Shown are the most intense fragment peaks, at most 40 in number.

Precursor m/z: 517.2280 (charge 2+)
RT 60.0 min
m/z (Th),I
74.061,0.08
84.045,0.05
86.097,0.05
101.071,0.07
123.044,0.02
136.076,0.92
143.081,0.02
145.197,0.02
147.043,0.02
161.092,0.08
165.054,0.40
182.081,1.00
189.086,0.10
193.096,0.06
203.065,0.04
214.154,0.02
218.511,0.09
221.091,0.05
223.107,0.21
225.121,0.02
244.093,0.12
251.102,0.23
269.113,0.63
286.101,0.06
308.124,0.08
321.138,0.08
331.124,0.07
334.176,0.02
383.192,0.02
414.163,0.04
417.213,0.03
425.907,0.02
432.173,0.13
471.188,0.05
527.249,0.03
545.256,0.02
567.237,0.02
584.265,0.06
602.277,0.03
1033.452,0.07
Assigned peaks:
74.061: a1
84.045: imm Q-NH3
86.097: imm L/I
101.071: imm Q
136.076: imm Y
161.092: a2
182.081: y1
189.086: b2
193.096: internal GY-CO
203.065: internal SD
221.091: internal GY
244.093: internal DQ
251.102: y2-H2O
269.113: y2
286.101: b3-H2O
308.124: internal GYS
331.124: internal SDQ
334.176: internal LGY
414.163: b4-H2O
432.173: b4
471.188: y4-H2O
527.249: b5-H2O
545.256: b5
584.265: b6-H2O
602.277: b6
1033.452: precursor
Assignment: TSDQLGYSY [99%]
PTMs: none
Molecular formula: C45H64N10O18
Calculated mass: 1032.4400 Da
Mass error: +1.4 ppm
Explained intensity: 80%
Cleavages seen: 6 of 8
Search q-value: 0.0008
From protein: L-dopachrome tautomerase (DCT, P40126)
Organism: Homo sapiens
Measured neutral mass: 1032.441 Da

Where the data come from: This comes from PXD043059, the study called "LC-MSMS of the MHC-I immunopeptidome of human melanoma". The material is from Homo sapiens. Experimental condition: extract: MHC class I immunoprecipitated peptides. Protease: none. Run on orbitrap.